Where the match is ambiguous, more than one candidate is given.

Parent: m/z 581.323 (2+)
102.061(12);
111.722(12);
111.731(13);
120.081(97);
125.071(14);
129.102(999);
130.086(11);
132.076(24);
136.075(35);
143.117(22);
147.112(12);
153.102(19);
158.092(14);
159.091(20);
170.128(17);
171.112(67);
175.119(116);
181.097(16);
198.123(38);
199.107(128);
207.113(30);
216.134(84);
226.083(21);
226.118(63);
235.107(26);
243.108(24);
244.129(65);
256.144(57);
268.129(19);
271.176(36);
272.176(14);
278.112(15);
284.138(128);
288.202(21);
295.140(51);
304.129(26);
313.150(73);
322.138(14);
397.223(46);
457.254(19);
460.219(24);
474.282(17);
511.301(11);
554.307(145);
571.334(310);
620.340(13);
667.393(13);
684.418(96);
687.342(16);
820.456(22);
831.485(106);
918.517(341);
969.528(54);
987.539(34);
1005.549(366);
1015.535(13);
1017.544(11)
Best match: [Carbamidomethyl]-VSSFLPWIR
Est. probability: 0.90
Alternatives: none close
Calculated mass: 1160.6342 Da
Intensity explained: 82%
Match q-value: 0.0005
Protein match: Cathepsin G (CTSG, P08311)
Location: 231-239
Observed mass: 1160.631 Da
Order not shown by the fragments: none
Explained peaks: 129.102 is a1 | 1005.549 is y8 | 918.517 is y7 | 571.334 is y4 | 554.307 is y4-NH3 | 284.138 is int PW | 175.119 is y1 | 831.485 is y6 | 120.081 is imm(F) | 684.418 is y5 | 216.134 is a2 | 313.150 is b3-H2O | 244.129 is b2 | 226.118 is b2-H2O | 256.144 is int PW-CO | 397.223 is int LPW | 271.176 is y2-NH3 | 207.113 is int SF-CO | 235.107 is int SF | 304.129 is int SSF-H2O | 460.219 is b4-H2O | 288.202 is y2 | 159.091 is imm(W) | 457.254 is y3-NH3 | 474.282 is y3 | 158.092 is y1-NH3 | 322.138 is int SSF | 667.393 is y5-NH3

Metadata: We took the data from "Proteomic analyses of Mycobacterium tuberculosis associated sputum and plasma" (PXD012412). The study's record names Mycobacterium tuberculosis and Homo sapiens. The sample: extract: FASP tryptic digest. Digest: trypsin. The peptide ions were fragmented by HCD; the mass spectrometer was Q Exactive.